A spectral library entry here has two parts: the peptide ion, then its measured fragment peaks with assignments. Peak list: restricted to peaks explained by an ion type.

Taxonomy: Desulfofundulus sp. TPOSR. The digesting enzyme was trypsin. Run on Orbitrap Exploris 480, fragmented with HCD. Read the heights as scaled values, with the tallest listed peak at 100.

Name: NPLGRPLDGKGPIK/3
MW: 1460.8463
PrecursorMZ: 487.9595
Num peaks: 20
129.103 26 y1-H2O
130.087 12 y1-NH3
147.113 22 y1
184.109 10 a2
195.077 5 b2-NH3
212.104 5 b2
300.198 21 y6++
308.163 7 b3-NH3
325.189 5 b3
414.273 16 y4
449.944 57 y13+++
481.951 4 precursor-H2O+++
560.338 10 y11-H2O++
569.343 100 y11++
599.388 12 y6
616.875 10 y12-H2O++
625.885 63 y12++
674.412 24 y13++
714.419 8 y7
924.559 6 y9
P(correct): 99%